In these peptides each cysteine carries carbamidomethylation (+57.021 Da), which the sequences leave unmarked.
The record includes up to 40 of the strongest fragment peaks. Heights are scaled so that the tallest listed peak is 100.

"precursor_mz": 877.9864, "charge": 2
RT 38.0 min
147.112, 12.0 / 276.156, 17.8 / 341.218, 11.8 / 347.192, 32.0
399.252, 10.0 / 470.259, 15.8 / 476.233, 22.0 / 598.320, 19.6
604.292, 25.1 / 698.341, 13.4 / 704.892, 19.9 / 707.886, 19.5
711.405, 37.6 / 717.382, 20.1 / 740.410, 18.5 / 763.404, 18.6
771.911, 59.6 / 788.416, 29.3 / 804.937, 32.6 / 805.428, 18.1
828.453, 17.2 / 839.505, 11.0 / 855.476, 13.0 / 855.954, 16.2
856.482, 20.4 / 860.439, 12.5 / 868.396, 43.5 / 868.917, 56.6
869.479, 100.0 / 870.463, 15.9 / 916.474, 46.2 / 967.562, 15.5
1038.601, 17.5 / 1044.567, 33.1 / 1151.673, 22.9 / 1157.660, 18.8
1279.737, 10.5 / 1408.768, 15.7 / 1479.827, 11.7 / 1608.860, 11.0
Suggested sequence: VLQEQLKQALQEAEK
Estimated probability: 99%
Calculated mass: 1753.9574 Da | Mass error: +0.5 ppm | Matched intensity: 77% | Order not fixed by the main ion series: none
Peak annotations: 147.11 y1, 276.16 y2, 341.22 b3, 347.19 y3, 470.26 b4, 476.23 y4, 598.32 b5, 604.29 y5, 704.89 b12++, 707.89 y12++, 711.41 b6, 717.38 y6, 740.41 b13++, 763.40 y13-NH3++, 771.91 y13++, 788.42 y7, 804.94 b14++, 828.45 y14++, 839.51 b7, 869.48 precursor-NH3++, 916.47 y8, 967.56 b8, 1038.60 b9, 1044.57 y9, 1151.67 b10, 1157.66 y10, 1279.74 b11, 1408.77 b12, 1479.83 b13, 1608.86 b14

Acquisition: Recorded for this sample: run type: standard. Precursor fragmentation: HCD. Origin: chemical peptide synthesis.